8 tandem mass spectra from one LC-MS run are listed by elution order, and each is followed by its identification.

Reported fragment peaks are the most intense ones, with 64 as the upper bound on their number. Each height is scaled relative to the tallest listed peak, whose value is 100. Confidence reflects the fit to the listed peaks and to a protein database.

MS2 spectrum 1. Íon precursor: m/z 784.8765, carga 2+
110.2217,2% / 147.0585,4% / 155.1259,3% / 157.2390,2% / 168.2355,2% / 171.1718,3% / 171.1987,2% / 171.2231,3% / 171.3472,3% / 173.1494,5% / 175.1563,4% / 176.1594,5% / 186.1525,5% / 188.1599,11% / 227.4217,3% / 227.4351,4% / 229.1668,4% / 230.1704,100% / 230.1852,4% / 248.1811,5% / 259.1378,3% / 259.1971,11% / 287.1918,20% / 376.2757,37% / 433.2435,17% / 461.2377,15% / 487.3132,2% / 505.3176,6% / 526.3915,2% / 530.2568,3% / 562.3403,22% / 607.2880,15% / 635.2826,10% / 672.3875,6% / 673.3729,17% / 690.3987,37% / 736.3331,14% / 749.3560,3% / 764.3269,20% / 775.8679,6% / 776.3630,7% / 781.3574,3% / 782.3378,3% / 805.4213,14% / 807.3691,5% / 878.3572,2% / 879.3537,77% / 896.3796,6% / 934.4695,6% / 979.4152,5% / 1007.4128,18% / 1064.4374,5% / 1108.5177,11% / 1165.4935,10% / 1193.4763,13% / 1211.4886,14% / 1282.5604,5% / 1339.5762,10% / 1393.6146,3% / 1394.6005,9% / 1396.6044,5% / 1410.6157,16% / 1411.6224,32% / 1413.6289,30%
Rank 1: [+229.1629]-GC[+71.0371]C[+71.0371]EDQGEK[+229.1629] (0.90)
Protein match: Non-receptor tyrosine-protein kinase TYK2 (TYK2, P29597)
Peak annotations: 230.1704 (cleaved tag), 259.1971 (a1), 287.1918 (b1), 376.2757 (y1), 433.2435 (a2), 461.2377 (b2), 505.3176 (y2), 562.3403 (y3), 607.2880 (a3), 635.2826 (b3), 672.3875 (y4-H2O), 673.3729 (y4-NH3), 690.3987 (y4), 736.3331 (a4), 764.3269 (b4), 775.8679 (prec-H2O^2), 776.3630 (prec-NH3^2), 805.4213 (y5), 879.3537 (b5), 934.4695 (y6), 979.4152 (a6), 1007.4128 (b6), 1064.4374 (b7), 1108.5177 (y7), 1193.4763 (b8), 1282.5604 (y8)

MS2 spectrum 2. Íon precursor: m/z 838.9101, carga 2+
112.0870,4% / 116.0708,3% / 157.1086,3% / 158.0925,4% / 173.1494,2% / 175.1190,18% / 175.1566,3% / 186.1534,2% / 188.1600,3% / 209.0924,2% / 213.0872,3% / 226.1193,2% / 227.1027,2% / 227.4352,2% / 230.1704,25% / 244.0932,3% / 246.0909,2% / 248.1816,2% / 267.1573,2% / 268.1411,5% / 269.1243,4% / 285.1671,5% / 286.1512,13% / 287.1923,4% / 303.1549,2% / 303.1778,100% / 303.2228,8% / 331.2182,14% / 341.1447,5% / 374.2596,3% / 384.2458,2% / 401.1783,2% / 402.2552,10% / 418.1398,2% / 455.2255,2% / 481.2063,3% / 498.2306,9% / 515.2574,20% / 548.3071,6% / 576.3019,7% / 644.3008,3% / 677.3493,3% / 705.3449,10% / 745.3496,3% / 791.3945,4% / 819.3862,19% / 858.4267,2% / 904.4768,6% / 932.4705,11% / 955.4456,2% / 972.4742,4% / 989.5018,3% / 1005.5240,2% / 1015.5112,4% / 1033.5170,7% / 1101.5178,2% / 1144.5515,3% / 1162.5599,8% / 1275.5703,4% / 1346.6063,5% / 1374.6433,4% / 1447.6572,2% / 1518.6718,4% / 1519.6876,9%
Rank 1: [+229.1629]-TAC[+71.0371]ENLTEPDQR (0.90)
Protein match: DNA topoisomerase 3-alpha (TOP3A, Q13472)
Peak annotations: 112.0870 (Imm-R-NH3), 157.1086 (y1-H2O), 158.0925 (y1-NH3), 175.1190 (y1), 209.0924 (EP-H2O internal), 213.0872 (PD internal), 227.1027 (EP internal), 230.1704 (cleaved tag), 244.0932 (EN internal), 246.0909 (AC[+71.0371] internal), 285.1671 (y2-H2O), 286.1512 (y2-NH3), 303.1778 (y2), 303.2228 (a1), 331.2182 (b1), 341.1447 (PDQ internal), 374.2596 (a2), 384.2458 (b2-H2O), 401.1783 (y3-NH3), 402.2552 (b2), 418.1398 (C[+71.0371]EN internal), 498.2306 (y4-NH3), 515.2574 (y4), 548.3071 (a3), 576.3019 (b3), 644.3008 (y5), 677.3493 (a4), 705.3449 (b4), 745.3496 (y6), 791.3945 (a5), 819.3862 (b5), 858.4267 (y7), 904.4768 (a6), 932.4705 (b6), 955.4456 (y8-NH3), 972.4742 (y8), 1005.5240 (a7), 1015.5112 (b7-H2O), 1033.5170 (b7), 1101.5178 (y9), 1144.5515 (b8-H2O), 1162.5599 (b8), 1275.5703 (y10), 1346.6063 (y11), 1374.6433 (b10)

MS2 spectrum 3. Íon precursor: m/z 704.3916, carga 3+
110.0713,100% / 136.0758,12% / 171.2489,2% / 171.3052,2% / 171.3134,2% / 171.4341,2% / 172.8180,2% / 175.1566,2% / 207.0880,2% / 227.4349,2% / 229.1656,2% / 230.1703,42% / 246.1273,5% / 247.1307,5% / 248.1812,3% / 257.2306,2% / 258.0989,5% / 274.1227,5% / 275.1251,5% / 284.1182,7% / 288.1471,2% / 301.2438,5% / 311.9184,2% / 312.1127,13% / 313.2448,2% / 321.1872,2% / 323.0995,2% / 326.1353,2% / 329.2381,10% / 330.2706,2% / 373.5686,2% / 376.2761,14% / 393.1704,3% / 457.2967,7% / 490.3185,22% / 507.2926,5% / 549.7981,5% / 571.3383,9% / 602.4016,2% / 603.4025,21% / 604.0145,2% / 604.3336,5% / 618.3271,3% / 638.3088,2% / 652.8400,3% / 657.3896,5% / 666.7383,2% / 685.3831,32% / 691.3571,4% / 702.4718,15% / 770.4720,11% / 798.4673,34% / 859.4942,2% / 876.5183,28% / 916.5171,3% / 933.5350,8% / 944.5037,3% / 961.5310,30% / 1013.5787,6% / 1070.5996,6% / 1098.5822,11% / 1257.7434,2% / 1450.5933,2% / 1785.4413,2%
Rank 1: [+229.1629]-VQNNLYHHC[+71.0371]VINK[+229.1629] (0.90)
Protein match: Nuclear pore complex protein Nup160 (NUP160, Q12769)
Peak annotations: 110.0713 (Imm-H), 136.0758 (Imm-Y), 230.1703 (cleaved tag), 246.1273 (C[+71.0371]V-CO internal), 247.1307 (HH-CO internal), 274.1227 (C[+71.0371]V internal), 275.1251 (HH internal), 284.1182 (HC[+71.0371]-CO internal), 301.2438 (a1), 312.1127 (HC[+71.0371] internal), 329.2381 (b1), 376.2761 (y1), 457.2967 (b2), 490.3185 (y2), 507.2926 (y6^2), 549.7981 (b7^2), 571.3383 (b3), 603.4025 (y3), 618.3271 (b8^2), 657.3896 (a4), 685.3831 (b4), 702.4718 (y4), 770.4720 (a5), 798.4673 (b5), 859.4942 (y5-NH3), 876.5183 (y5), 933.5350 (a6), 944.5037 (b6-NH3), 961.5310 (b6), 1013.5787 (y6), 1070.5996 (a7), 1098.5822 (b7)

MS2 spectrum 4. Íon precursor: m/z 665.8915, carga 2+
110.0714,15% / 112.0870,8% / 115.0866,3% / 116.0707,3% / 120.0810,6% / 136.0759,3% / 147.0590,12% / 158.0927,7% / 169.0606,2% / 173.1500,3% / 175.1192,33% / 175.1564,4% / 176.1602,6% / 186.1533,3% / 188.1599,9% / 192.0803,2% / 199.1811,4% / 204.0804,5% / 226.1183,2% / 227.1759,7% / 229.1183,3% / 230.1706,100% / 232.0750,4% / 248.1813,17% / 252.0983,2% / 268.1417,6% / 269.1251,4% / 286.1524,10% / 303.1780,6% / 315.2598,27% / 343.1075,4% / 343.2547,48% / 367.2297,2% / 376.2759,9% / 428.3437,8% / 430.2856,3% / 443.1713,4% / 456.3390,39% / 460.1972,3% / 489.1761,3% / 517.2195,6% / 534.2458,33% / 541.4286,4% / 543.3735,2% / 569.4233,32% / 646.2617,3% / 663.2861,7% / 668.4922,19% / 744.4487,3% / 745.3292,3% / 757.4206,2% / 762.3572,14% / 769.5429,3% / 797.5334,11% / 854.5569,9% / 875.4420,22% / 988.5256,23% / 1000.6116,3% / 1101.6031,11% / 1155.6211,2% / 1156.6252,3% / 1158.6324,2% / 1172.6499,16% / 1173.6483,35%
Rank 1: [+229.1629]-LIIVEGC[+71.0371]QR (0.90)
Peak annotations: 112.0870 (Imm-R-NH3), 158.0927 (y1-NH3), 175.1192 (y1), 199.1811 (II-CO internal), 204.0804 (GC[+71.0371]-CO internal), 227.1759 (II internal), 229.1183 (VE internal), 230.1706 (cleaved tag), 232.0750 (GC[+71.0371] internal), 286.1524 (y2-NH3), 303.1780 (y2), 315.2598 (a1), 343.2547 (b1), 428.3437 (a2), 456.3390 (b2), 460.1972 (y3-NH3), 489.1761 (EGC[+71.0371]Q internal), 517.2195 (y4-NH3), 534.2458 (y4), 541.4286 (a3), 569.4233 (b3), 646.2617 (y5-NH3), 663.2861 (y5), 668.4922 (b4), 745.3292 (y6-NH3), 762.3572 (y6), 769.5429 (a5), 797.5334 (b5), 854.5569 (b6), 875.4420 (y7), 988.5256 (y8)

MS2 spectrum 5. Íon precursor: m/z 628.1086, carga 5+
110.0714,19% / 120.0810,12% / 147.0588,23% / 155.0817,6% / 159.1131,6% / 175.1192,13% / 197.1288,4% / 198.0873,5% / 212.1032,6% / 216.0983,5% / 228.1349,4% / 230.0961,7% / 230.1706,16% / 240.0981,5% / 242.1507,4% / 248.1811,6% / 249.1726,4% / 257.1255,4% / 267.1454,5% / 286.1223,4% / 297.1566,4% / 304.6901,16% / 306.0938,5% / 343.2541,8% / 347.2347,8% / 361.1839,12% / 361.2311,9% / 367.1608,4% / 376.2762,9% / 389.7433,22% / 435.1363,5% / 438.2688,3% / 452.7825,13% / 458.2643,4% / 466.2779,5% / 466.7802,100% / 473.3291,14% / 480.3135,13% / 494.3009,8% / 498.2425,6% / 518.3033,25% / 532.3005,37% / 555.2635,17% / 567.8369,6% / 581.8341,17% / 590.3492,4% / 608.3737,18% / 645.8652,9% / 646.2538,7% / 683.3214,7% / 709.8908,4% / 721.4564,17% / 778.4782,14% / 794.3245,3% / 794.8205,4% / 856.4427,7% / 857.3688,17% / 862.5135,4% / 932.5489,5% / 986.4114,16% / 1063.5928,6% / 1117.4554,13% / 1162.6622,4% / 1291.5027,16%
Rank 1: [+229.1629]-IHQIGPGMVQQIQSVC[+71.0371]MEC[+71.0371]QGHGER (0.90)
Protein match: DnaJ homolog subfamily A member 1 (DNAJA1, P31689)
Peak annotations: 110.0714 (Imm-H), 155.0817 (GP internal), 175.1192 (y1), 198.0873 (QS-H2O internal), 212.1032 (GPG internal), 216.0983 (QS internal), 228.1349 (VQ internal), 230.1706 (cleaved tag), 242.1507 (QI internal), 257.1255 (QQ internal), 286.1223 (PGM internal), 304.6901 (b3^2), 306.0938 (C[+71.0371]M internal), 343.2541 (b1), 361.1839 (y3), 361.2311 (b4^2), 389.7433 (b5^2), 435.1363 (C[+71.0371]ME internal), 438.2688 (b6^2), 458.2643 (b7-NH3^2), 466.7802 (b7^2), 480.3135 (b2), 498.2425 (y4), 532.3005 (b8^2), 555.2635 (y5), 581.8341 (b9^2), 608.3737 (b3), 645.8652 (b10^2), 646.2538 (y10^2), 683.3214 (y6), 709.8908 (b11^2), 721.4564 (b4), 778.4782 (b5), 794.3245 (y13-H2O^2), 794.8205 (y13-NH3^2), 857.3688 (y7), 932.5489 (b7), 986.4114 (y8), 1063.5928 (b8), 1117.4554 (y9), 1162.6622 (b9), 1291.5027 (y10)

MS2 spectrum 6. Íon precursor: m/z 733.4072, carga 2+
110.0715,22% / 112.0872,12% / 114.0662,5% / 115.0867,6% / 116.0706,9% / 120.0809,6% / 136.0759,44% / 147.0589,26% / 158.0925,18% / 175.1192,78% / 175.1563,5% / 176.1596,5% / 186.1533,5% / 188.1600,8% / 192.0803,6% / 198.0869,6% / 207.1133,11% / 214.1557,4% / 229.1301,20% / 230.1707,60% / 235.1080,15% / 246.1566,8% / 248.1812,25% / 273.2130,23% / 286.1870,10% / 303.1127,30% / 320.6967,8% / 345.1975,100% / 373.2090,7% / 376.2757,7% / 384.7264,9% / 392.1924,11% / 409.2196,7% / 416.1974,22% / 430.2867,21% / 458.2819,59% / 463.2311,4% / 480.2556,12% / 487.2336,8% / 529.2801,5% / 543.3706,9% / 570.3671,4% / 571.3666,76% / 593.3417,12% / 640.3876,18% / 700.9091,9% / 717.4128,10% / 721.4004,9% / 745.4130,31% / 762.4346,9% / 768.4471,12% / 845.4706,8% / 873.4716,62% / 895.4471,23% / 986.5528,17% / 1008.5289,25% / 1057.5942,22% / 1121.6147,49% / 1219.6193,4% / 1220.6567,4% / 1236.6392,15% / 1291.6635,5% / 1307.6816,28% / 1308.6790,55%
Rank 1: [+229.1629]-DIIC[+71.0371]QIAYAR (0.90)
Protein match: Large ribosomal subunit protein uL18 (RPL5, P46777)
Peak annotations: 112.0872 (Imm-R-NH3), 136.0759 (Imm-Y), 158.0925 (y1-NH3), 175.1192 (y1), 207.1133 (AY-CO internal), 229.1301 (y2-NH3), 230.1707 (cleaved tag), 235.1080 (AY internal), 246.1566 (y2), 303.1127 (C[+71.0371]Q internal), 345.1975 (b1), 392.1924 (y3-NH3), 409.2196 (y3), 416.1974 (IC[+71.0371]Q internal), 430.2867 (a2), 458.2819 (b2), 463.2311 (y4-NH3), 480.2556 (y4), 487.2336 (C[+71.0371]QIA internal), 529.2801 (IIC[+71.0371]Q internal), 543.3706 (a3), 571.3666 (b3), 593.3417 (y5), 717.4128 (a4), 721.4004 (y6), 745.4130 (b4), 845.4706 (a5), 873.4716 (b5), 895.4471 (y7), 986.5528 (b6), 1008.5289 (y8), 1057.5942 (b7), 1121.6147 (y9), 1220.6567 (b8)

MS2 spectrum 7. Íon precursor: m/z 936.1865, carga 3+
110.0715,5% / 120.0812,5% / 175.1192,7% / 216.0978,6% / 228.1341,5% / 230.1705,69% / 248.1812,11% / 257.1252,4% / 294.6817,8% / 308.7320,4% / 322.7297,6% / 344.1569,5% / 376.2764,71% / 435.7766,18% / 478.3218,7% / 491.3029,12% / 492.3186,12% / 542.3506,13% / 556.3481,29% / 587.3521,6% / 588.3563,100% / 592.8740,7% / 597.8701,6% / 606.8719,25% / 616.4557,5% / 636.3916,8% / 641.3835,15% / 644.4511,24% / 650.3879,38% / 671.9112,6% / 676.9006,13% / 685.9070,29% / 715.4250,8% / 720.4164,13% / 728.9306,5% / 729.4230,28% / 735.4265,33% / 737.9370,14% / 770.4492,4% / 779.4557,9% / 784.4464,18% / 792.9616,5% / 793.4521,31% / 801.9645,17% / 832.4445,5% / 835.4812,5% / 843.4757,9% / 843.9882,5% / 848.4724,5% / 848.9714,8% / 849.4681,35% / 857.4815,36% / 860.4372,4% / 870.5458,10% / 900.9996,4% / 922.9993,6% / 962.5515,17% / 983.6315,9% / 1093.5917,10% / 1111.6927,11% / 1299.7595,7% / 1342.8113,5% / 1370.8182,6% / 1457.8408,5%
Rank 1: (+229.16)-GK(+229.16)PELQTSASQQMLNFPDK(+229.16) (0.99)
Monoisotopic mass: 2805.5304 Da; Protein match: Isoform 2 of SWI/SNF complex subunit SMARCC2 (SMARCC2, Q8TAQ2-2); Order not fixed by the main ion series: G1-K2, P3-E4
Peak annotations: 120.0812 (Imm-F), 216.0978 (SQ internal), 228.1341 (LN internal), 230.1705 (cleaved tag), 257.1252 (QQ internal), 294.6817 (y3^2), 322.7297 (b2^2), 344.1569 (SQQ internal), 376.2764 (y1), 435.7766 (b4^2), 491.3029 (y2), 492.3186 (b5^2), 556.3481 (b6^2), 588.3563 (y3), 597.8701 (b7-H2O^2), 606.8719 (b7^2), 616.4557 (a2), 641.3835 (b8-H2O^2), 644.4511 (b2), 650.3879 (b8^2), 676.9006 (b9-H2O^2), 685.9070 (b9^2), 720.4164 (b10-H2O^2), 729.4230 (b10^2), 735.4265 (y4), 784.4464 (b11-H2O^2), 793.4521 (b11^2), 832.4445 (y5-NH3), 848.4724 (b12-H2O^2), 848.9714 (b12-NH3^2), 849.4681 (y5), 857.4815 (b12^2), 870.5458 (b4), 922.9993 (b13^2), 962.5515 (y6), 983.6315 (b5), 1093.5917 (y7), 1111.6927 (b6), 1299.7595 (b8), 1342.8113 (a9), 1370.8182 (b9), 1457.8408 (b10)

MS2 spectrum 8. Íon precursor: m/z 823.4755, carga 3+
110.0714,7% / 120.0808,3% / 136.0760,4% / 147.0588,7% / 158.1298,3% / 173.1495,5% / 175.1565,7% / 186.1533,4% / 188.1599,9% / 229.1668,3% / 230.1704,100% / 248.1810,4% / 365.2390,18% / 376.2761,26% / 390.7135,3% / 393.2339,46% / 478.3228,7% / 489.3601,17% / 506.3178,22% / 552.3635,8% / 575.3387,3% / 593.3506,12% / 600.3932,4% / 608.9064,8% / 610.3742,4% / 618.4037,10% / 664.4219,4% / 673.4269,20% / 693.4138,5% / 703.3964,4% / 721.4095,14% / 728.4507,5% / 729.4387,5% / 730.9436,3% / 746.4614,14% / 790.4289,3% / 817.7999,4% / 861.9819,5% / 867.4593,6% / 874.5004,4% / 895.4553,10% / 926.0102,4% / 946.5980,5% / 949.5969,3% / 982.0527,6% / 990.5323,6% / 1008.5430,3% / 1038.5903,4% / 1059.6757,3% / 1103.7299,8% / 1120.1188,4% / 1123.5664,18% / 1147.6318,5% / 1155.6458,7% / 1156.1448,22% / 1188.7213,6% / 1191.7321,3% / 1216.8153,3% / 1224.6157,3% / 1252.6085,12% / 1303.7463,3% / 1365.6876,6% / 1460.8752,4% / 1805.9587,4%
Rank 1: [+229.1629]-YISQC[+71.0371]IDEIK[+229.1629]QELK[+229.1629] (0.90)
Protein match: AP-3 complex subunit delta-1 (AP3D1, O14617)
Peak annotations: 136.0760 (Imm-Y), 230.1704 (cleaved tag), 365.2390 (a1), 376.2761 (y1), 393.2339 (b1), 478.3228 (a2), 489.3601 (y2), 506.3178 (b2), 552.3635 (y5^2), 575.3387 (b3-H2O), 593.3506 (b3), 600.3932 (y3-H2O), 608.9064 (y6^2), 618.4037 (y3), 664.4219 (y7-H2O^2), 673.4269 (y7^2), 693.4138 (a4), 703.3964 (b4-H2O), 721.4095 (b4), 728.4507 (y4-H2O), 729.4387 (y4-NH3), 730.9436 (y8^2), 746.4614 (y4), 817.7999 (prec-NH3^3), 861.9819 (b10^2), 867.4593 (a5), 874.5004 (y10^2), 895.4553 (b5), 926.0102 (b11^2), 982.0527 (y12^2), 990.5323 (b12^2), 1008.5430 (b6), 1038.5903 (y13^2), 1103.7299 (y5), 1123.5664 (b7), 1216.8153 (y6), 1224.6157 (a8), 1252.6085 (b8), 1365.6876 (b9), 1460.8752 (y8)

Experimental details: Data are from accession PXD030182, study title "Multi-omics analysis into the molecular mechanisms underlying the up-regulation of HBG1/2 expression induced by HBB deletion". Biological source: Homo sapiens. Conditions of this sample: strain: HUDEP2; material: cells; mixed conditions: wild type and HBB knockout. Digestion enzyme: trypsin. For these measurements the instrument was LTQ Orbitrap and fragmentation was done by HCD.